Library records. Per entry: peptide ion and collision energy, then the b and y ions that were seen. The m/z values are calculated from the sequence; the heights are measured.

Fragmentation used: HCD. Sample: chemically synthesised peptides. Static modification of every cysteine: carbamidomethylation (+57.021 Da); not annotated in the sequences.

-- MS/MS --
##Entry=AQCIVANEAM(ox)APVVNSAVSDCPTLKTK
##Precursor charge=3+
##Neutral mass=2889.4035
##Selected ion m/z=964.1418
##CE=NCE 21
Product m/z;rel_int;Annotation
200.103;0.26;b2
248.160;0.02;y2
360.134;0.41;b3
473.218;0.37;b4
525.268;0.03;y9(2+)
572.286;0.42;b5
574.803;0.03;y10(2+)
643.323;0.28;b6
687.440;0.03;y6
710.859;0.07;y13(2+)
757.366;0.03;b7
760.393;0.02;y14(2+)
847.471;0.08;y7
858.453;0.18;y16(2+)
886.409;0.16;b8
893.972;0.22;y17(2+)
957.446;0.09;b9
967.490;0.24;y18(2+)
1003.008;0.55;y19(2+)
1049.530;0.08;y9
1067.530;0.29;y20(2+)
1104.481;0.03;b10
1124.551;0.70;y21(2+)
1148.598;0.03;y10
1160.070;1.00;y22(2+)
1175.518;0.07;b11
1209.604;0.80;y23(2+)
1266.146;0.20;y24(2+)
1346.161;0.20;y25(2+)
1420.710;0.03;y13

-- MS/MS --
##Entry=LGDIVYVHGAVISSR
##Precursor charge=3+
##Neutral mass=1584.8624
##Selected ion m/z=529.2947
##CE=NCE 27
Product m/z;rel_int;Annotation
171.113;0.22;b2
175.119;0.04;y1
231.637;0.01;y4(2+)
262.151;0.01;y2
281.171;0.01;y5(2+)
286.140;0.46;b3
349.183;0.05;y3
399.224;0.06;b4
413.730;0.30;y8(2+)
462.267;0.07;y4
463.264;0.16;y9(2+)
477.756;0.01;b9(2+)
498.292;0.02;b5
513.274;0.01;b10(2+)
544.796;0.42;y10(2+)
561.336;0.05;y5
594.330;0.74;y11(2+)
619.351;0.01;b12(2+)
632.373;0.04;y6
650.872;0.24;y12(2+)
661.356;0.01;b6
689.394;0.24;y7
708.386;0.47;y13(2+)
736.896;1.00;y14(2+)
760.424;0.01;b7
826.453;0.22;y8
925.521;0.07;y9
1025.542;0.01;b10
1088.585;0.06;y10
1124.610;0.01;b11
1187.653;0.01;y11

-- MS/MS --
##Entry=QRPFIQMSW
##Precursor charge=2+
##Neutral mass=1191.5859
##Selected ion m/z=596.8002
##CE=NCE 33
Product m/z;rel_int;Annotation
205.097;1.00;y1
285.167;0.21;b2
292.129;0.64;y2
385.719;0.24;b6(2+)
529.288;0.19;b4
642.372;0.44;b5
770.431;0.73;b6
901.471;0.40;b7
988.503;0.41;b8

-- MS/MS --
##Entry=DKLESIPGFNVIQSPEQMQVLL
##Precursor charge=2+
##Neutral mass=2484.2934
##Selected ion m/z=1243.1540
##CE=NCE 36
Product m/z;rel_int;Annotation
132.102;0.02;y1
244.129;0.25;b2
245.186;0.12;y2
344.254;0.03;y3
357.213;0.21;b3
486.256;0.28;b4
600.817;0.03;b11(2+)
603.353;0.01;y5
686.372;1.00;b6
731.412;0.01;y6
764.904;0.01;b14(2+)
840.446;0.02;b8
941.981;0.02;b17(2+)
957.507;0.13;y8
987.515;0.08;b9
1007.501;0.04;b18(2+)
1044.539;0.05;y9
1101.557;0.05;b10
1121.065;0.02;b20(2+)
1172.598;0.04;y10
1200.626;0.10;b11
1285.682;0.02;y11
1313.710;0.09;b12
1441.769;0.04;b13
1528.801;0.03;b14

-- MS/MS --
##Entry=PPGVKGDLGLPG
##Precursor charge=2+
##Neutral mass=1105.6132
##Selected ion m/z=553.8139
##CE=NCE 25
Product m/z;rel_int;Annotation
173.092;0.84;y2
286.176;0.01;y3
343.198;0.01;y4
351.203;0.01;b4
411.229;0.01;b9(2+)
467.771;0.13;b10(2+)
479.298;0.01;b5
505.287;0.02;y11(2+)
516.298;0.04;b11(2+)
651.346;0.01;b7
764.430;0.02;b8
821.452;0.04;b9
934.536;1.00;b10
1009.568;0.02;y11

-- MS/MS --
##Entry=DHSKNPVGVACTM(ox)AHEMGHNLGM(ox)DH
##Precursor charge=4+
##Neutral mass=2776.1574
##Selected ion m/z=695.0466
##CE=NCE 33
Product m/z;rel_int;Annotation
156.077;1.00;y1
253.093;0.59;b2
271.104;0.13;y2
312.163;0.02;b9(3+)
340.125;0.07;b3
340.162;0.18;b6(2+)
389.696;0.14;b7(2+)
418.139;0.04;y3
418.206;0.10;b8(2+)
467.741;0.09;b9(2+)
468.220;0.09;b4
475.161;0.15;y4
503.259;0.04;b10(2+)
582.263;0.21;b5
583.275;0.06;b11(2+)
584.259;0.02;b16(3+)
588.245;0.09;y5
702.288;0.08;y6
756.295;0.03;y13(2+)
778.384;0.04;b7
806.819;0.04;y14(2+)
835.406;0.09;b8
886.834;0.07;y15(2+)
896.368;0.06;y8
922.353;0.11;y16(2+)
934.474;0.04;b9
969.916;0.04;b18(2+)
1000.398;0.12;y18(2+)

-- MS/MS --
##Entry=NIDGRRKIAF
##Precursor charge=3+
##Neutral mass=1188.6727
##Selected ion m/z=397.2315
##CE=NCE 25
Product m/z;rel_int;Annotation
166.086;0.29;y1
228.134;0.03;b2
237.123;0.04;y2
420.744;0.02;b7(2+)
424.267;0.30;y7(2+)
477.286;0.04;b8(2+)
481.780;1.00;y8(2+)
512.804;0.14;b9(2+)
538.322;0.40;y9(2+)